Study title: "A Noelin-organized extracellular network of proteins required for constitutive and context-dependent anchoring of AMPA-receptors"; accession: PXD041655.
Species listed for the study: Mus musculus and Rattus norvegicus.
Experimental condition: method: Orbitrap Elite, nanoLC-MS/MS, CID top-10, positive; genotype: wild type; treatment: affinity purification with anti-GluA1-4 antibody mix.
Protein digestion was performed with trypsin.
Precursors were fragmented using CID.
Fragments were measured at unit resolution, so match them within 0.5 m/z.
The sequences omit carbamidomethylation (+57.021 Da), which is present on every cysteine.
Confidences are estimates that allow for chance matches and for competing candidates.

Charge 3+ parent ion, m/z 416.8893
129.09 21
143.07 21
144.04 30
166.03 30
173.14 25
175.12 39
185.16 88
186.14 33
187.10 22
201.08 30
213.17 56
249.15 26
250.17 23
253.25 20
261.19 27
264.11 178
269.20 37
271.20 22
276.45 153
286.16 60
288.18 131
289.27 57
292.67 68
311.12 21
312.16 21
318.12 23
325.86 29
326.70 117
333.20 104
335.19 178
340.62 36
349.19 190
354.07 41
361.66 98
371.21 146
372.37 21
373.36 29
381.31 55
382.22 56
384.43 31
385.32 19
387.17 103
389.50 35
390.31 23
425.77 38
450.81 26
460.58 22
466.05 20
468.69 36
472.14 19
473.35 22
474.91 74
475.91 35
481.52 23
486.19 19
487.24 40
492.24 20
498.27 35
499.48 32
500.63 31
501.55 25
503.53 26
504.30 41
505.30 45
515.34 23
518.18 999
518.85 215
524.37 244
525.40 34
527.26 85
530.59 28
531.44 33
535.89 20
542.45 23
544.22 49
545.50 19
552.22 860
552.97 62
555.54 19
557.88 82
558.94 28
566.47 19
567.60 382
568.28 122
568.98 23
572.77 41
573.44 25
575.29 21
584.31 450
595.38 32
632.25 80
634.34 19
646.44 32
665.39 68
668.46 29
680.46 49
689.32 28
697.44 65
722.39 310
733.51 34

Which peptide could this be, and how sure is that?
* REIQGLFEEK (prob. 0.99)

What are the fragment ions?
264.11 b4(2+)
286.16 b2
333.20 y5(2+)
349.19 b6(2+)
361.66 y6(2+)
371.21 a3
387.17 y3-H2O
527.26 b4
552.22 y4
584.31 b5
665.39 y5
697.44 b6
722.39 y6

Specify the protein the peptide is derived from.
Microtubule-associated protein 2 (Map2, P20357, Mus musculus), residues 529 to 538.

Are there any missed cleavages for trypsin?
Missed after R1; count 1.